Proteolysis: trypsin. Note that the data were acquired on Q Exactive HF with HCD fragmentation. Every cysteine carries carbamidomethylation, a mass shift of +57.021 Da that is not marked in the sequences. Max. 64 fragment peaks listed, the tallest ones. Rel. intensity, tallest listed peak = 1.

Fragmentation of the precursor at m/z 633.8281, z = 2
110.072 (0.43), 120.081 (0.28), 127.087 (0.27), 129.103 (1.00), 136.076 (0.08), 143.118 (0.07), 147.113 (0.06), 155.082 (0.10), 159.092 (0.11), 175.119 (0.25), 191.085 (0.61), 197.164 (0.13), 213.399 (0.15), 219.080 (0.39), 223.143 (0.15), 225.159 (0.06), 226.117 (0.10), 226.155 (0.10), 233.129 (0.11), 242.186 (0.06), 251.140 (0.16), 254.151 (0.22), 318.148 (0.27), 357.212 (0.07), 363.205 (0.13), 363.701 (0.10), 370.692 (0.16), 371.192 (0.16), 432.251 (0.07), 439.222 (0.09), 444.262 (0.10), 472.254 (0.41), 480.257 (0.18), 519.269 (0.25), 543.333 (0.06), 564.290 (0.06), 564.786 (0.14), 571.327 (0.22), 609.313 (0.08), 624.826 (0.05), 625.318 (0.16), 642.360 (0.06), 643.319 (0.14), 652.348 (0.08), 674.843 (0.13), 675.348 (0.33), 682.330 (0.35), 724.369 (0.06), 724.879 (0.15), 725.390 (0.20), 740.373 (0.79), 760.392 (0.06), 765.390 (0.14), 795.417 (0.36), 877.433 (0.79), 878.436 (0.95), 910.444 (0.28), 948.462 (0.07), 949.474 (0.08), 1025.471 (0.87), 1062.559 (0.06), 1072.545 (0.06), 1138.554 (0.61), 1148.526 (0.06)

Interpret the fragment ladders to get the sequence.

Taking the precursor at m/z 633.8281 with its charge of 2+, we get a neutral mass of 1265.642 Da.

y series, C-terminal residue first, counted from water plus a proton (19.018):
y1 175.119: +156.101 = R
y(n) 519.269: +344.150 = a gap that this step does not resolve
y(n) 682.330: +163.061 = Y
y(n) 795.417: +113.087 = L/I
y(n) 910.444: +115.027 = D
y(n) 1025.471: +115.027 = D
y(n) 1138.554: +113.083 = L/I
What remains between the final y ion and the whole peptide (MH+)? 128.09 = K

In the b series, reading runs from the N-terminus and begins at a proton (1.007):
b2 242.186: +241.179 = perhaps K + L/I (order unknown)
b3 357.212: +115.026 = D

Together the steps give KLDDLY[gap 344.150]R, with each open stretch written as its mass. Leu and Ile weigh the same, so both are written L.

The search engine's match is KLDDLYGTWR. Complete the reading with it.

344.150 = GTW (calculated 344.148)
Calculated mass 1265.640 Da; observed 1265.642 Da.

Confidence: near certain
Ion assignments: 136.076 Imm-Y | 159.092 Imm-W | 175.119 y1+ | 225.159 b2-NH3+ | 242.186 b2+ | 357.212 b3+ | 519.269 y4+ | 624.826 precursor-H2O++ | 625.318 precursor-NH3++ | 682.330 y5+ | 795.417 y6+ | 910.444 y7+ | 1025.471 y8+ | 1138.554 y9+